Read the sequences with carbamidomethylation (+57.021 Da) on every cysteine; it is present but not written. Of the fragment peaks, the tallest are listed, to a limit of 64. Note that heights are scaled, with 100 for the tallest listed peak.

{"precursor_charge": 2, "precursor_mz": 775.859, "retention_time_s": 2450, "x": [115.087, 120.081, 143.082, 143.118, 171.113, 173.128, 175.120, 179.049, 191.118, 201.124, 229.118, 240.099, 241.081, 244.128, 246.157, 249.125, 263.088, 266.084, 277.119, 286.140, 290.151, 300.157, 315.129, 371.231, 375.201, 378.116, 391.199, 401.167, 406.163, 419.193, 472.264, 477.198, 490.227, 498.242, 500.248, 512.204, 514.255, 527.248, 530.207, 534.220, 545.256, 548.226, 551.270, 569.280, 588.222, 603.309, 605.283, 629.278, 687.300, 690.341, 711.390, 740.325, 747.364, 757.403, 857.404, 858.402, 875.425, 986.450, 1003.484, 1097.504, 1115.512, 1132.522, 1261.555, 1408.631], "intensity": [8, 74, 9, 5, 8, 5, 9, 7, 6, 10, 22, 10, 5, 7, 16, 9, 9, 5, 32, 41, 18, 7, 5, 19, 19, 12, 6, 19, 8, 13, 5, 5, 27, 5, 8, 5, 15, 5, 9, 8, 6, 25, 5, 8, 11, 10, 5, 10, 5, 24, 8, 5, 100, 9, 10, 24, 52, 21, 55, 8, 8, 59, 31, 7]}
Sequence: AAFEEQQGSIDEAR, 0.99
Formula: C64H99N19O26
Calculated mass: 1549.7009 Da
Explained intensity: 68%
Bonds covered: 12 of 13
Protein match: Pre-mRNA-processing factor 39 (prpf39, Q1JPZ7)
Location: 503-516
Observed mass: 1549.703 Da
Fragment ions: 175.12: y1 +R, 246.16: y2 +A, 375.20: y3 +E, 490.23: y4 +D, 603.31: y5 +I, 690.34: y6 +S, 747.36: y7 +G, 875.43: y8 +Q, 1003.48: y9 +Q, 1132.52: y10 +E, 1261.56: y11 +E, 1408.63: y12 +F, 143.08: b2 +AA, 290.15: b3 +F, 419.19: b4 +E, 857.40: y8-H2O, 858.40: y8-NH3, 986.45: y9-NH3, 1115.51: y10-NH3, 115.09: a2, 391.20: a4, 173.13: int SI-CO, 201.12: int SI, 229.12: int ID, 249.13: int FE-CO, 277.12: int FE, 406.16: int FEE, 477.20: int AFEE, 534.22: int FEEQ, 120.08: immonium F

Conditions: Species: Danio rerio. Experimental condition: material: gut; genotype: wild type. Digested with trypsin. Instrument and fragmentation method: Orbitrap Exploris 480, HCD.